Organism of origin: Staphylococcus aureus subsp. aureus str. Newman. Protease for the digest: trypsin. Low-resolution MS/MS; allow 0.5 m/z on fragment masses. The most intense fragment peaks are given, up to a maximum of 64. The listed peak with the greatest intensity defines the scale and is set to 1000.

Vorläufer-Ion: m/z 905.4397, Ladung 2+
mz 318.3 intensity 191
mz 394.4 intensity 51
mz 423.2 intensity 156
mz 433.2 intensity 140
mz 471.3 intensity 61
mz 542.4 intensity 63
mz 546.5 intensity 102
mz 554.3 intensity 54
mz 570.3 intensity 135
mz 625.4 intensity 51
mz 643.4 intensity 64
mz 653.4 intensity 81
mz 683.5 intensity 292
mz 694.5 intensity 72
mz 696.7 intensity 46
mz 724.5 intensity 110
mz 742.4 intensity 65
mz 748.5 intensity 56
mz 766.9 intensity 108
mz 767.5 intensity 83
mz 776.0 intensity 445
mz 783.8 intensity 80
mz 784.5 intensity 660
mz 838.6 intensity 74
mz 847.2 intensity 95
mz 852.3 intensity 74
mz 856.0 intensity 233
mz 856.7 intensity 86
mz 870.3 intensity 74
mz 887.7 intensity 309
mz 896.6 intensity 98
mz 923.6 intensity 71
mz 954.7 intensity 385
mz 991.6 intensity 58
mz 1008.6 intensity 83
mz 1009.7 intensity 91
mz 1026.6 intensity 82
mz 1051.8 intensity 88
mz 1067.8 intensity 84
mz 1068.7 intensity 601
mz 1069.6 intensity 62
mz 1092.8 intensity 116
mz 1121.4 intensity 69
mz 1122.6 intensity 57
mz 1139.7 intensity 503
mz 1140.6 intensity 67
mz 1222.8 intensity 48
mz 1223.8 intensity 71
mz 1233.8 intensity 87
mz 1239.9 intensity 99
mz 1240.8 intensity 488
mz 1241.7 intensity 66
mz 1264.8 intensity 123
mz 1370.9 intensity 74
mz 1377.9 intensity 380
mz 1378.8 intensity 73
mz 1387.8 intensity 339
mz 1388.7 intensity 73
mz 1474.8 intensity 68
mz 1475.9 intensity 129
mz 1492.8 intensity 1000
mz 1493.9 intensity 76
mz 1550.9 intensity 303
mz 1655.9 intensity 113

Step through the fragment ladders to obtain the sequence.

Neutral precursor mass: 1808.865 Da, from m/z 905.4397 at charge 2+.

y ladder as read from the C-terminus, with water plus a proton (19.018) as the base:
y2 318.3: +299.3 = a mass that would fit L/I + W
y3 433.2: +114.9 = D
y4 546.5: +113.3 = L/I
y5 683.5: +137.0 = H
y6 784.5: +101.0 = T
y8 954.7: +170.2 = a mass that would fit A + V, or G + L/I
y9 1068.7: +114.0 = N
y10 1139.7: +71.0 = A
y11 1240.8: +101.1 = T
y12 1387.8: +147.0 = F
y13 1550.9: +163.1 = Y
Delta (MH+ - last y): 259.0 = a mass that would fit C(+57.02) + V, or K/Q + M

We read the b series from the N-terminus, starting from a proton (1.007):
b 423.2: +422.2 = a gap of unknown composition
b 570.3: +147.1 = F
b 742.4: +172.1 = a mass that would fit A + T, or D + G
b 1026.6: +284.2 = a mass that would fit F + H, or H + M(+15.99), or K/Q + R
b 1264.8: +238.2 = a mass that would fit H + T
b 1377.9: +113.1 = L/I
b 1492.8: +114.9 = D
b 1655.9: +163.1 = Y
Remaining mass between the last b ion and MH+ - H2O: 136.0 = a gap of unknown composition

Result: <gap 259.0>YFTAN<gap 170.2>THLDY<gap 136.0>, incomplete where a mass is shown. L = Leu or Ile.

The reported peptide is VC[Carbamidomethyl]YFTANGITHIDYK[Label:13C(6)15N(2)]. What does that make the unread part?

VC[Carbamidomethyl] accounts for the 259.0 gap (calc. 259.099).
GI accounts for the 170.2 gap (calc. 170.106).
K[Label:13C(6)15N(2)] accounts for the 136.0 gap (calc. 136.109).
The whole peptide comes to 1808.865 Da, against 1808.865 measured.

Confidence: confident, 99%
Ions assigned: 1492.8 = b13, 784.5 = y6, 1068.7 = y9, 1139.7 = y10, 1240.8 = y11, 776.0 = y13^2, 954.7 = y8, 1377.9 = b12, 1387.8 = y12, 1550.9 = y13, 683.5 = y5, 856.0 = y14^2, 318.3 = y2, 423.2 = b3, 433.2 = y3, 570.3 = b4, 1475.9 = b13-NH3, 1264.8 = b11, 1655.9 = b14, 724.5 = b6-H2O, 546.5 = y4, 896.6 = p-H2O^2, 847.2 = y14-H2O^2, 1008.6 = b9-H2O, 767.5 = y6-NH3, 1026.6 = b9, 653.4 = b5-H2O, 1493.9 = b13 iso1, 838.6 = b7-H2O, 1370.9 = y12-NH3, 1388.7 = y12 iso1, 1378.8 = b12 iso1, 694.5 = y12^2, 1223.8 = y11-NH3, 1474.8 = b13-H2O, 1140.6 = y10 iso1, 1241.7 = y11 iso1, 742.4 = b6, 643.4 = a5, 542.4 = a4, 1069.6 = y9 iso1, 1222.8 = y11-H2O